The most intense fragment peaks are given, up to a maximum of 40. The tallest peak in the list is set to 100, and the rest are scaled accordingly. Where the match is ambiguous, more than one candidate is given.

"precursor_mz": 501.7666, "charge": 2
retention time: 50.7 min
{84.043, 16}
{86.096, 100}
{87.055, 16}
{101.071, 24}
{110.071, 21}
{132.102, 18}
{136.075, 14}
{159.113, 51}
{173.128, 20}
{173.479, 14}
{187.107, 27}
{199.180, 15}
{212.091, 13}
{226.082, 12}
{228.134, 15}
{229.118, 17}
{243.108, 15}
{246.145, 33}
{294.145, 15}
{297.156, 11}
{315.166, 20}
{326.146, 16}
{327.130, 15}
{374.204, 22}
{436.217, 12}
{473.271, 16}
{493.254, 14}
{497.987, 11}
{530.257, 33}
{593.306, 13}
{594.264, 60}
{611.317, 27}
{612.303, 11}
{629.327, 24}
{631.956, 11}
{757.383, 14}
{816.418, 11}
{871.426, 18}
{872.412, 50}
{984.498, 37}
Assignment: SVQNTVQNL [confident]
Modified residues: none | Chemical formula: C41H71N13O16 | Calculated mass: 1001.5142 Da | Precursor mass error: +4.5 ppm | Bond coverage: 6 of 8 | Precursor neutral mass: 1001.519 Da
Peak annotations: 132.102 y1 | 246.145 y2 | 374.204 y3 | 473.271 y4 | 816.418 y7 | 187.107 b2 | 315.166 b3 | 530.257 b5 | 629.327 b6 | 757.383 b7 | 871.426 b8 | 228.134 y2-H2O | 229.118 y2-NH3 | 297.156 b3-H2O | 611.317 b6-H2O | 612.303 b6-NH3 | 159.113 a2 | 493.254 parent-NH3^2+ | 243.108 int(QN) | 84.043 imm(Q-NH3) | 86.096 imm(L/I) | 87.055 imm(N) | 101.071 imm(Q)

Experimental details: The sample originates from Homo sapiens. Experimental condition: run type: fraction series; strain: SK-N-MC expressing HLA-A*02:01; material: cells; health: Ewing sarcoma; treatment: untreated; extract: HLA class I peptides (bb7.2 immunoprecipitation); fraction: 4. No protease step here; the peptides were measured undigested. Acquired on Orbitrap Fusion.